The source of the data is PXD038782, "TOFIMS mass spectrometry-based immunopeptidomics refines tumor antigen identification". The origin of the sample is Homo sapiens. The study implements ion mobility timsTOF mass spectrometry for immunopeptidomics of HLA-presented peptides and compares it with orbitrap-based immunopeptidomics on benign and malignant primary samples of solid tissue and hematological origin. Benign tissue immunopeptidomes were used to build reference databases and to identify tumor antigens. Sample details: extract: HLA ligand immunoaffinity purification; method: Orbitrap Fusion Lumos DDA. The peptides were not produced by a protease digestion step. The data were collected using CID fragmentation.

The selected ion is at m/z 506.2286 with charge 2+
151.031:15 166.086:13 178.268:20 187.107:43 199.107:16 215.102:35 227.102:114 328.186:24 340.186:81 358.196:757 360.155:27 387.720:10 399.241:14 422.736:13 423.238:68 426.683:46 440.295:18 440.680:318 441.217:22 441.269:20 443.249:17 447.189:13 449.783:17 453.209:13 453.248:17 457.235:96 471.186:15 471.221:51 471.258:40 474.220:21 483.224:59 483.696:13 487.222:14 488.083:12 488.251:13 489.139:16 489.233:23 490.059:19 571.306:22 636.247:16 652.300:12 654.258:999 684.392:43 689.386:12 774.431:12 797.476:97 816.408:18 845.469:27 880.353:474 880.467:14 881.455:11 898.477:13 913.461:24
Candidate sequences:
* DPFFM(ox)PEI [very likely, 90%]
Modified residues: oxidation on M5; Elemental formula: C48H66N8O14S; Monoisotopic mass: 1010.4419 Da; Stretches of unproven order: D1-F3, F4-M5, P6-E7
Assigned peaks: PE-CO internal (199.11), PE internal (227.10), y(3)-H2O (340.19), y(3) (358.20), b(3) (360.16), y(4)-H2O (487.22), b(5)-H2O (636.25), y(5) (652.30), b(5) (654.26), b(7) (880.35)